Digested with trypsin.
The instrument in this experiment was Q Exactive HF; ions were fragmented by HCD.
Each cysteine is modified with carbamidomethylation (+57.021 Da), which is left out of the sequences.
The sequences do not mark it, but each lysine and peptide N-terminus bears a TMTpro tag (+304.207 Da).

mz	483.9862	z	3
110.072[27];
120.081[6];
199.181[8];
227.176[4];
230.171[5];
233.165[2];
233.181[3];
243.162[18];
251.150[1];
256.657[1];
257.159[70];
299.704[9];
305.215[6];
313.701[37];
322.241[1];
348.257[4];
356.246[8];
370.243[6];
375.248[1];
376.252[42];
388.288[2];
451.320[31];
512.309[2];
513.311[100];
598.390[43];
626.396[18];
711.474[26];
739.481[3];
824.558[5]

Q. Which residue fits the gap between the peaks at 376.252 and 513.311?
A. Peak-to-peak difference 137.059; matches histidine (H), residue mass 137.059.

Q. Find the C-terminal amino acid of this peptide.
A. Lysine (K)

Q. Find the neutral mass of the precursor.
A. 1448.937 Da, from (m/z − 1.00728) × 3.

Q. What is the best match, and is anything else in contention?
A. AHLILFK
Estimated confidence: fairly high, 90%
Other candidates: AHLLLFK [very low, 10%]

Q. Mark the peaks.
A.
110.072 → imm. H
120.081 → imm. F
199.181 → int(LI-CO)
227.176 → int(LI)
251.150 → int(HL)
257.159 → b2++
305.215 → intact tag
313.701 → b3++
348.257 → a1+
370.243 → b4++
376.252 → b1+
451.320 → y1+
513.311 → b2+
598.390 → y2+
626.396 → b3+
711.474 → y3+
739.481 → b4+
824.558 → y4+

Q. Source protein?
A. Damage-control phosphatase ARMT1 (ARMT1, Q9H993), residues 359 to 365; the same sequence is also encoded elsewhere (other genes: 1).

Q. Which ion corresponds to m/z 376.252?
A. The identity of the m/z 376.252 peak is b1+: the first residue (A), charge 1+.

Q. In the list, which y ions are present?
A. y1, y2, y3 and y4.